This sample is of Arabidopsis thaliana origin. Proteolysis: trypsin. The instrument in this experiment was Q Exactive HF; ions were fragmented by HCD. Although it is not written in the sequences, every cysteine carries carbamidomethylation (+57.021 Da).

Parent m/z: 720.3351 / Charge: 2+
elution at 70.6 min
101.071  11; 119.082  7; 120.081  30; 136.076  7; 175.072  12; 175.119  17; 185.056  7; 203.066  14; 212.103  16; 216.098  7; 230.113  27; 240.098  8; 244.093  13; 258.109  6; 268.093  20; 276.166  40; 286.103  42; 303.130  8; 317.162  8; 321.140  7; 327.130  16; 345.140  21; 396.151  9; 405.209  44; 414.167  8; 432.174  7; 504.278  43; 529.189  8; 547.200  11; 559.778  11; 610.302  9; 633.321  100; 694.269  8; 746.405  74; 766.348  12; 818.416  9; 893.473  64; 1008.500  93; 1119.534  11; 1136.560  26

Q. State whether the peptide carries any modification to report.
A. The answer is no.

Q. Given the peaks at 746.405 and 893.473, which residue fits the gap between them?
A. With a residue mass of 147.068, phenylalanine (F) matches the gap of 147.068.

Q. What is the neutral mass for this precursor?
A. That works out to 1438.656 Da: (m/z − 1.00728) × 2.

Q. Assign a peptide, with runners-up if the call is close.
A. DSTQDFIEVETR - confident

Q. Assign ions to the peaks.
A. 101.071 imm Q; 120.081 imm F; 175.072 a2; 175.119 y1; 185.056 b2-H2O; 203.066 b2; 212.103 int. TQ-H2O; 216.098 int. QD-CO; 230.113 int. TQ; 244.093 int. QD; 276.166 y2; 286.103 b3-H2O; 327.130 int. TQD-H2O; 345.140 int. TQD; 405.209 y3; 414.167 b4-H2O; 432.174 b4; 504.278 y4; 529.189 b5-H2O; 547.200 b5; 559.778 y9-H2O²⁺; 610.302 y10-H2O²⁺; 633.321 y5; 694.269 b6; 746.405 y6; 893.473 y7; 1008.500 y8; 1119.534 y9-NH3; 1136.560 y9